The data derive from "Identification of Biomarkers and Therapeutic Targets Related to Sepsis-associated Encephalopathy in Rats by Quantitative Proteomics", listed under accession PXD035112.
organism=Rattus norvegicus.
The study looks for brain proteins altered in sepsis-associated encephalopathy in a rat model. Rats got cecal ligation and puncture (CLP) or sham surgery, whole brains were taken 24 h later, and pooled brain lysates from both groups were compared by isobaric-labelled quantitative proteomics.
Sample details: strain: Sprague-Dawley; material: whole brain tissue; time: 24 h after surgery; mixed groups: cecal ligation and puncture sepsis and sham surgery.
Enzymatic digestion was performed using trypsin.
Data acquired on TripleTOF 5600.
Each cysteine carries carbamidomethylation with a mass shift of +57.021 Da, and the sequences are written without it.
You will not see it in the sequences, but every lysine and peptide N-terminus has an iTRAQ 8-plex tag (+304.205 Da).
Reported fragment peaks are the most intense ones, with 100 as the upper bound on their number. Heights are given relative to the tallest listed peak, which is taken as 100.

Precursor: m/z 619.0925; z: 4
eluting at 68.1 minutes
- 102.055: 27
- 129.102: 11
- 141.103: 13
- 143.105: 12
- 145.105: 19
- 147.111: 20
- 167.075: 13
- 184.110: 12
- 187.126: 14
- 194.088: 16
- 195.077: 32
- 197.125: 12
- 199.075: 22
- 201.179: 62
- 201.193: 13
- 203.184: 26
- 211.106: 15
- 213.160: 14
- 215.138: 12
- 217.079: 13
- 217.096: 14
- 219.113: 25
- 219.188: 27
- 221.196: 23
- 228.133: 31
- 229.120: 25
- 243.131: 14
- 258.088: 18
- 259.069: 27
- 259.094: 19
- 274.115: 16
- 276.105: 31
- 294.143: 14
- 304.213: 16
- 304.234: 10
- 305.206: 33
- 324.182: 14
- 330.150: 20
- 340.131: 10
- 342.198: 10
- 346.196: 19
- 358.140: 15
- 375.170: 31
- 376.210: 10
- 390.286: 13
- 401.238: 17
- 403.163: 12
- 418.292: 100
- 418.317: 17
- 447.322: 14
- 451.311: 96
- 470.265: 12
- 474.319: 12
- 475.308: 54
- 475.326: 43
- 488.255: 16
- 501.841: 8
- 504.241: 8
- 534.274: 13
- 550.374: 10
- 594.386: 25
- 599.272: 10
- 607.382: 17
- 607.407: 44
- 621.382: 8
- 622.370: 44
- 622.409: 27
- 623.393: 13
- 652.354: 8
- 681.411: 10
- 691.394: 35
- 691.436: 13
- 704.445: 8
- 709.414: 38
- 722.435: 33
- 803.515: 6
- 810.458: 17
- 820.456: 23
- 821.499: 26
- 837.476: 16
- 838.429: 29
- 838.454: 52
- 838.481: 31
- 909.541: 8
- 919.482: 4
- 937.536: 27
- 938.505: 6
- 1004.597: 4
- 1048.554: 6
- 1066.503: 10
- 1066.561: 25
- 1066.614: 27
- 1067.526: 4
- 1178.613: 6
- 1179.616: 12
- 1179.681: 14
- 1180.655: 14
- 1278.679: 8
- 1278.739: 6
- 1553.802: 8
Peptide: LGFSEVELVQM[+15.9949]VVDGVK
Confidence: 99%
Molecular formula: C97[13C]14H185N25[15N]2O33S
Share of listed intensity explained: 36%
Backbone bonds with an ion: 13 of 16
Protein: Creatine kinase B-type (Ckb, P07335)
Residues: 342-358
Organism: Rattus norvegicus
Residues the ladder does not order: F3-S4, L8-V9, Q10-M11
Assignments:
mz,ion
451.311,y1
550.374,y2
607.407,y3
304.213,y3^2+
722.435,y4
821.499,y5
418.292,b1
475.326,b2
709.414,b4
838.454,b5
937.536,b6
1066.561,b7
1278.739,b9
1553.802,b11
1178.613,y8-17
691.394,b4-18
820.456,b5-18
1048.554,b7-18
447.322,a2
594.386,a3
810.458,a5
342.198,internal-VEL
375.170,internal-VQM[+15.9949]
488.255,internal-LVQM[+15.9949]
102.055,immonium E